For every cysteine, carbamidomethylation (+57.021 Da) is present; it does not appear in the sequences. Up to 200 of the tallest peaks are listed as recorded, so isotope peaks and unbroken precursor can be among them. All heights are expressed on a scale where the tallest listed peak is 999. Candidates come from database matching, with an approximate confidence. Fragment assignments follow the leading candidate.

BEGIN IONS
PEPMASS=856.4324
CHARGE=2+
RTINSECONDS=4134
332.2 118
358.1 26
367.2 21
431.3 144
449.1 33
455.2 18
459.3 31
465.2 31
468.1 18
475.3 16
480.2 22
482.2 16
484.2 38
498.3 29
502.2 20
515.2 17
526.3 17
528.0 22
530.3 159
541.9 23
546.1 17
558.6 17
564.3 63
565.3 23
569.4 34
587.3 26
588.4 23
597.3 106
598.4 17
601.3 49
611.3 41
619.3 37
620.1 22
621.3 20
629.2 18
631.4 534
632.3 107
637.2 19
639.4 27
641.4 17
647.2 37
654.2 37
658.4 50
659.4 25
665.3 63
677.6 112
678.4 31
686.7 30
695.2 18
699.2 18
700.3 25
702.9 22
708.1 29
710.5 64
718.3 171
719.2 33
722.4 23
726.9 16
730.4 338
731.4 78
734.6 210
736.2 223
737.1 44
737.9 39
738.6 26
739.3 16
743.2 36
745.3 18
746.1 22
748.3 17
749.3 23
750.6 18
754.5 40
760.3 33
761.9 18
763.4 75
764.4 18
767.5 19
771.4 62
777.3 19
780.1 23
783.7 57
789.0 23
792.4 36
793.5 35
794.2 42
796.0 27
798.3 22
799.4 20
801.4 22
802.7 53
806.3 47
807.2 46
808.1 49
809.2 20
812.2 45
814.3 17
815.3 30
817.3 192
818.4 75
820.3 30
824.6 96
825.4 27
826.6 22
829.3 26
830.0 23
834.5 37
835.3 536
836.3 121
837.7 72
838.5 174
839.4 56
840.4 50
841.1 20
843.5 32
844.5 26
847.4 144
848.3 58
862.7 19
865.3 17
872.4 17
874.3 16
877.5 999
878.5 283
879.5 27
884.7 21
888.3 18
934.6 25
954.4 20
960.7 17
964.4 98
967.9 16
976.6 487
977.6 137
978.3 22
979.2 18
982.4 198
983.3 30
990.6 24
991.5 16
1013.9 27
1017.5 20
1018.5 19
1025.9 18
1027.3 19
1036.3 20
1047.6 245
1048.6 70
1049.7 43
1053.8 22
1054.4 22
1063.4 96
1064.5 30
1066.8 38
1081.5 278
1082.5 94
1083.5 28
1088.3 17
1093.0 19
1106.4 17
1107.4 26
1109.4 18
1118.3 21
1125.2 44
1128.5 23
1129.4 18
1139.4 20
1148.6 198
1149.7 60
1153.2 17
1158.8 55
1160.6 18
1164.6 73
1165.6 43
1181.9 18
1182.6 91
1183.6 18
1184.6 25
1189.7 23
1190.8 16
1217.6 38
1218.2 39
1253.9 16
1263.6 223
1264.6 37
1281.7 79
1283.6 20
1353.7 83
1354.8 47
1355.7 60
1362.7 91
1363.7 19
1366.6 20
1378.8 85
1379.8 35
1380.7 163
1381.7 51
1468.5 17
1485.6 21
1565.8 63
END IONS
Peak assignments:
y3: 332.2
y4: 431.3
b4: 449.1
y5: 530.3
b5: 564.3
b5+i: 565.3
y6: 631.4
y6+i: 632.3
b6-H2O: 647.2
b6: 665.3
b7-H2O: 718.3
b7-H2O+i: 719.2
y7: 730.4
y7+i: 731.4
b7: 736.2
b7+i: 737.1
b8-H2O: 817.3
b8-H2O+i: 818.4
b8: 835.3
b8+i: 836.3
precursor-H2O^2: 847.4
y8: 877.5
y8+i: 878.5
b9-H2O: 964.4
y9: 976.6
y9+i: 977.6
b9: 982.4
b9+i: 983.3
y10: 1047.6
y10+i: 1048.6
b10-H2O: 1063.4
b10-H2O+i: 1064.5
b10: 1081.5
b10+i: 1082.5
y11: 1148.6
y11+i: 1149.7
b11-H2O: 1164.6
b11-H2O+i: 1165.6
b11: 1182.6
b11+i: 1183.6
y12 or b12-H2O: 1263.6
b13-H2O: 1362.7
b13-H2O+i: 1363.7
y13: 1378.8
y13+i: 1379.8
b13: 1380.7
b13+i: 1381.7
b15: 1565.8
Peptide call: VSM[+15.9949]DDTAVFVTVVGQK
Assignment confidence: secure, 99%
Mods: oxidation on M3 | Formula: C74H122N18O26S | Matched intensity: 61% | Bond coverage: 12 of 15 | Protein: Polyribonucleotide nucleotidyltransferase (pnp, Q8X9M3) | Species: Escherichia coli | Measured neutral mass: 1710.850 Da | Peptide ends: one end was not made by the enzyme | Order not fixed by the main ion series: V1-M3, G14-Q15

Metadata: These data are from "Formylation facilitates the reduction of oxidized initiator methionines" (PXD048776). The biological material was derived from Escherichia coli. Conditions of this sample: method: C18 nanoLC, Orbitrap Fusion Lumos, positive mode, DDA CID. The peptides result from digestion with trypsin. Ions fragmented via CID. Expect fragment mass errors of up to 0.5 m/z.